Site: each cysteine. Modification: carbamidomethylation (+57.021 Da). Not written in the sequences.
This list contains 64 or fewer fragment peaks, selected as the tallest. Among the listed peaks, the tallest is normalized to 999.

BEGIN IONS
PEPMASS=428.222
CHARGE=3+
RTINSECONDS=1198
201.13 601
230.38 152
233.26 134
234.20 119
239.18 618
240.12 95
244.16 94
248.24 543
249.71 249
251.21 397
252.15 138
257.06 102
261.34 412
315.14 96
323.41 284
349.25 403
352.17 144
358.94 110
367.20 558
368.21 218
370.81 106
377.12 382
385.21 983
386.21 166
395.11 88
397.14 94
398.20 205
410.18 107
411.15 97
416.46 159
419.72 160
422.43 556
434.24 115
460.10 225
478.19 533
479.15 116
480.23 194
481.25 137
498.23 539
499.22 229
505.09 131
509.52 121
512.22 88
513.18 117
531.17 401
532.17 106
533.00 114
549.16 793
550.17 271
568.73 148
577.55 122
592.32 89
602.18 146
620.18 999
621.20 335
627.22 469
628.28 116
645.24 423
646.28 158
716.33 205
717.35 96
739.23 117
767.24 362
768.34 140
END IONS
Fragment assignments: 385.21 -> y3; 201.13 -> b2; 422.43 -> p-18^3; 248.24 -> y2; 498.23 -> y4; 645.24 -> y5; 499.22 -> y4 isotope; 716.33 -> y6; 386.21 -> y3 isotope; 646.28 -> y5 isotope; 577.55 -> y11^2; 513.18 -> y9^2; 358.94 -> y6^2; 717.35 -> y6 isotope; 395.11 -> b4
Sequences that fit:
  EAGHTAAFIHTK 0.99
Modifications: none
Formula: C57H87N17O17
Theoretical neutral mass: 1281.6466 Da
Explained intensity: 30%
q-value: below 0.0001
Precursor neutral mass: 1281.644 Da

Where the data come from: Taxonomy: Bacillus subtilis subsp. subtilis NCIB 3610 = ATCC 6051 = DSM 10. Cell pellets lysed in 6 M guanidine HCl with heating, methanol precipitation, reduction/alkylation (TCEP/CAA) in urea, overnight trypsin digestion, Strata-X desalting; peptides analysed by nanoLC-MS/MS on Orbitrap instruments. Conditions of this sample: strain: NCIB 3610; material: pellicle biofilm cells; time: 32 h. Protease used: trypsin. Fragmentation type: HCD. The fragment scans are low resolution (about ±0.5 m/z).